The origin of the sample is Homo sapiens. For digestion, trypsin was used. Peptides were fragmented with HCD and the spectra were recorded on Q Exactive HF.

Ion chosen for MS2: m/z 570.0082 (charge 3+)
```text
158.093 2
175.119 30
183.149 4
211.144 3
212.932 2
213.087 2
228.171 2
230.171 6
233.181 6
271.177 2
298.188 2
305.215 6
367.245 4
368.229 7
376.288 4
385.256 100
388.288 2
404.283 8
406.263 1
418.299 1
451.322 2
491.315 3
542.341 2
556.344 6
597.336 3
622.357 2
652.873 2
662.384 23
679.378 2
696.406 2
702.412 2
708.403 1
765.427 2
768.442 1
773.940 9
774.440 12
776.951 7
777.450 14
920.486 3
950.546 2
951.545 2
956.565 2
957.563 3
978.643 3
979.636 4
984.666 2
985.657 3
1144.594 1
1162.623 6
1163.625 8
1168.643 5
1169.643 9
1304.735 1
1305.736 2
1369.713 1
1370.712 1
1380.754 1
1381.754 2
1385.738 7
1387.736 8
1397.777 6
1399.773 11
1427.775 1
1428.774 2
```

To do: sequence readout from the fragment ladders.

The precursor, m/z 570.0082 with charge state 3+, has neutral mass 1707.003 Da.

y fragments, read from the C-terminus, starting with one water and one proton (19.018):
y1 175.119: +156.101 = R
y3 385.256: +210.137 = a gap (could be L/I + P, in either order)
y5 597.336: +212.080 = a gap (could be D + P, in either order)
y? 1304.735: +707.399 = residues not identified by this step
Subtracting the last y ion from MH+: 403.28 = V with the terminal +304.21

b series, read from the N-terminus, starting from a proton (1.007):
b1 404.283: +403.276 = V with the terminal +304.21
b2 491.315: +87.032 = S
b3 622.357: +131.042 = M
b4 679.378: +57.021 = G

The complement of y 597.336 lies 432.30 from b 679.378: K(+304.21)

These steps get as far as (tmtpro)-VSMGK(tmtpro){212.080}{210.137}R, leaving the gaps open.

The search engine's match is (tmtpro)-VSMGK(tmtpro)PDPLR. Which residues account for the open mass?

Gap 212.080 -> PD (212.080)
Gap 210.137 -> PL (210.137)
Peptide mass: 1707.000 Da (calculated).

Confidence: 0.99
Fragment ions:
385.256 → y3
175.119 → y1
662.384 → b7++
404.283 → b1
368.229 → y3-NH3
556.344 → b5++
305.215 → whole tag
183.149 → PL-CO internal
376.288 → a1
367.245 → y3-H2O
211.144 → PL internal
491.315 → b2
597.336 → y5
702.412 → GK(tmtpro)PD internal
271.177 → y2-NH3
158.093 → y1-NH3
622.357 → b3
679.378 → b4
213.087 → PD internal
1305.736 → y9 isotope
652.873 → y9++
1304.735 → y9
708.403 → SMGK(tmtpro) internal